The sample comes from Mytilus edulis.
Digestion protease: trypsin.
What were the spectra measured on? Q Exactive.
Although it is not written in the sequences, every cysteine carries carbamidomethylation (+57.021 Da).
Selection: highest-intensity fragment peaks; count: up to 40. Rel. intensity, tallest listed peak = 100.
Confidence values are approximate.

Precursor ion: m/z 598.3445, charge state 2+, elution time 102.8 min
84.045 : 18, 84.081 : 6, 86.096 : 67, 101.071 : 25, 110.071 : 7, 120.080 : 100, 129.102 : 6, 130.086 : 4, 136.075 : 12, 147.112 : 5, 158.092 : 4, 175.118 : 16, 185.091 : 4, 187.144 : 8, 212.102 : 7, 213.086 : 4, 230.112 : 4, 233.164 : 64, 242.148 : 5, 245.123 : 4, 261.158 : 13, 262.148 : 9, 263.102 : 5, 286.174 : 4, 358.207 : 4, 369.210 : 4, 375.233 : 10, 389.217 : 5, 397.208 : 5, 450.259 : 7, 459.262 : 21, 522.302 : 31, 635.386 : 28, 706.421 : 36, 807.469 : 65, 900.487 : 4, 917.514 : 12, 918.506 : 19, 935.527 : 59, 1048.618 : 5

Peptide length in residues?
Length: 10 residues.

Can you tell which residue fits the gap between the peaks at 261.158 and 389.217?
That is a gap of 128.059, so it matches glutamine (Q) (residue mass 128.059).

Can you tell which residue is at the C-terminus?
Arginine, symbol R.

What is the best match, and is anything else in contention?
FLQTALFLSR - 99%

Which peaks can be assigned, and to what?
imm Q-NH3 (84.045); imm L/I (86.096); imm Q (101.071); imm F (120.080); y1-NH3 (158.092); y1 (175.118); internal QT-H2O (212.102); internal QT (230.112); a2 (233.164); internal LQ (242.148); y2-NH3 (245.123); b2 (261.158); y2 (262.148); internal TAL (286.174); y3-NH3 (358.207); y3 (375.233); b3 (389.217); y8-H2O++ (459.262); y4 (522.302); y5 (635.386); y6 (706.421); y7 (807.469); b8-NH3 (917.514); y8-NH3 (918.506); y8 (935.527); y9 (1048.618)

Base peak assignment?
m/z 120.080 is labelled imm F, which refers to the immonium ion of phenylalanine.

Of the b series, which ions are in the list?
b2 and b3.

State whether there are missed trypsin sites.
Zero.